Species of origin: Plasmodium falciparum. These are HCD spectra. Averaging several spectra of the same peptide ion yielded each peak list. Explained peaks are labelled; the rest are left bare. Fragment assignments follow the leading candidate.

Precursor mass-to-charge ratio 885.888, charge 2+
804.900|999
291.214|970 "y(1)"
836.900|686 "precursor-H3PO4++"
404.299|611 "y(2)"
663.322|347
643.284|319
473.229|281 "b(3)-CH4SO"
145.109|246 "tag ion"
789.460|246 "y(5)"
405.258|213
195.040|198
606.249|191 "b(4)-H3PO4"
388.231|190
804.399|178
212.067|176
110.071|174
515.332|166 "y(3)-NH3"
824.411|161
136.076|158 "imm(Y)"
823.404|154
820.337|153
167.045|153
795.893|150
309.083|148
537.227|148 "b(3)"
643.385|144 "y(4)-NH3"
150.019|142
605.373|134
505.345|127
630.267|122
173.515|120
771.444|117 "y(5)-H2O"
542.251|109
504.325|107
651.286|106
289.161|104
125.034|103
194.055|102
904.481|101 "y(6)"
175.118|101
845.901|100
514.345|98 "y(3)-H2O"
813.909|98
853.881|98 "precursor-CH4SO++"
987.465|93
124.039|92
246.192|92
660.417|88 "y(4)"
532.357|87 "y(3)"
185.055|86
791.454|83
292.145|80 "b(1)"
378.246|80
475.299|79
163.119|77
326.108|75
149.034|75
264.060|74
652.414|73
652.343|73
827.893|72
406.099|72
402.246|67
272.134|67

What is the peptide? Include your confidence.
{"(itraq4)-M(ox)MNS(ph)YDEQQLK(itraq4)": 0.90, "(itraq4)-MM(ox)NS(ph)YDEQQLK(itraq4)": 0.05}
The fragments leave the site open.

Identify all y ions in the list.
y1, y2, y3, y4, y5 and y6.

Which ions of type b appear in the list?
b1 and b3.

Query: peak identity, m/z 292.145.
That's b(1) at m/z 292.145, in other words the first residue (M), charge 1+.